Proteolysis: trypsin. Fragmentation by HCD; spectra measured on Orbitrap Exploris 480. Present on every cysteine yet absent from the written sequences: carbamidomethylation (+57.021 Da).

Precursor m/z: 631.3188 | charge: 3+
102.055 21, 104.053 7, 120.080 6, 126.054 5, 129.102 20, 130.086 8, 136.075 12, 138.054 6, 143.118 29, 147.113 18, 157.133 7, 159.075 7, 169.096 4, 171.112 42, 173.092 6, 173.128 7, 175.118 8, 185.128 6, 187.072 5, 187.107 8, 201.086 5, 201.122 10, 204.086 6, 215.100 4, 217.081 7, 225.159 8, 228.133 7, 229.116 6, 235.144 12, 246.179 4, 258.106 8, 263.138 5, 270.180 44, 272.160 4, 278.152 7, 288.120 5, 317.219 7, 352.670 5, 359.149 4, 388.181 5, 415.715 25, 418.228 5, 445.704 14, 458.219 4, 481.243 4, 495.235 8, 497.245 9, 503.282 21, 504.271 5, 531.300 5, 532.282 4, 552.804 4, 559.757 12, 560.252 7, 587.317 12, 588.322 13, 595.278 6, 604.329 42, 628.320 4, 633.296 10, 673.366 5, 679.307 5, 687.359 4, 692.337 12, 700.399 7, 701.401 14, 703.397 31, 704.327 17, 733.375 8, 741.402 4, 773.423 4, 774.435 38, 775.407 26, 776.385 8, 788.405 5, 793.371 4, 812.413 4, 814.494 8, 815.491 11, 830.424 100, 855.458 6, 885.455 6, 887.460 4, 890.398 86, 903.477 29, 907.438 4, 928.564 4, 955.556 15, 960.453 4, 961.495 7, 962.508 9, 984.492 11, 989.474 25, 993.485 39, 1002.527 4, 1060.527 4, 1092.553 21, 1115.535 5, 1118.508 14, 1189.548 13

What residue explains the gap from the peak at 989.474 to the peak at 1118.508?
The peaks are 129.034 apart, matching glutamate (E) with residue mass 129.043.

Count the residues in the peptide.
It has 18 residues.

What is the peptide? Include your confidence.
RPSYEAADVEAVTGEAVK (confident, 99%)

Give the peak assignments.
102.055 Imm-E | 129.102 y1-H2O+ | 130.086 y1-NH3+ | 136.075 Imm-Y | 147.113 y1+ | 246.179 y2+ | 258.106 internal AAD | 272.160 internal AVT | 288.120 internal TGE | 317.219 y3+ | 352.670 b6++ | 445.704 b8++ | 495.235 b9++ | 503.282 y5+ | 559.757 b10++ | 595.278 b11++ | 604.329 y6+ | 633.296 b5+ | 703.397 y7+ | 704.327 b6+ | 774.435 y8+ | 776.385 y15++ | 885.455 y9-H2O+ | 890.398 b8+ | 903.477 y9+ | 989.474 b9+ | 1118.508 b10+ | 1189.548 b11+
Likely co-fragmented peptide: AVVYPTVDDGVK/2 at m/z 631.84, with 171.112 b2+ | 270.180 b3+ | 418.228 y4+ | 733.375 y7+ | 830.424 y8+ | 993.485 y9+ | 1092.553 y10+